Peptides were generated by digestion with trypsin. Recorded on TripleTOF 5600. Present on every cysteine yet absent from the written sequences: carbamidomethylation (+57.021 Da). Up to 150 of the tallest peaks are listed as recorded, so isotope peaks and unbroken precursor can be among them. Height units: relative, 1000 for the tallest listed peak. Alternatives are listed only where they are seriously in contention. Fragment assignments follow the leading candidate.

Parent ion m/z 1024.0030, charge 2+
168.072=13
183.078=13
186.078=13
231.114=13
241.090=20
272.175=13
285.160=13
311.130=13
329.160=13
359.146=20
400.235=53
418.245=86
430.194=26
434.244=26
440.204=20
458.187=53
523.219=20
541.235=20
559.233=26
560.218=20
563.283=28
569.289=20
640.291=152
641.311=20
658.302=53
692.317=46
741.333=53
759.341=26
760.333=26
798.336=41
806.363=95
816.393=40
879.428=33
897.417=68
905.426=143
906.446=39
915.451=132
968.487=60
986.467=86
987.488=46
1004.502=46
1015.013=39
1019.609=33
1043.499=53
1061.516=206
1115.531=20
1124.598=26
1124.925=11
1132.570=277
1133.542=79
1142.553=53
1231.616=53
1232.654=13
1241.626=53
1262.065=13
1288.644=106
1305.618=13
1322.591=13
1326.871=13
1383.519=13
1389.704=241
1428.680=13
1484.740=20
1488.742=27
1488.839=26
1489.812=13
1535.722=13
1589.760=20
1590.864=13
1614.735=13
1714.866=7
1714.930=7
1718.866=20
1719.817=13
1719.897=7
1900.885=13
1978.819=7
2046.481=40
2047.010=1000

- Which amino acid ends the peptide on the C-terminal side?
  The residue is lysine (K).

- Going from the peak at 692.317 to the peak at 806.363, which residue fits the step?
  Observed difference: 114.046. Matching residue: asparagine (N). Residue mass: 114.043.

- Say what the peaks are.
  183.078 (b2-H2O), 311.130 (b3-H2O), 430.194 (a4), 434.244 (y3), 458.187 (b4), 541.235 (b5-H2O), 559.233 (b5), 563.283 (y4), 640.291 (b6-H2O), 658.302 (b6), 692.317 (y5), 741.333 (b7-H2O), 759.341 (b7), 806.363 (y6), 897.417 (b9-H2O), 905.426 (y7), 915.451 (b9), 968.487 (b10-H2O), 986.467 (b10), 987.488 (y8-NH3), 1004.502 (y8), 1015.013 (p-H2O^2+), 1043.499 (b11), 1061.516 (y9), 1115.531 (y10-NH3), 1132.570 (y10), 1142.553 (b12), 1231.616 (y11), 1241.626 (b13), 1288.644 (y12), 1389.704 (y13), 1484.740 (b15), 1488.742 (y14), 1718.866 (y16), 1900.885 (b18)

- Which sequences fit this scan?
  1) EAQETVTGVAGVVNEETWK	99%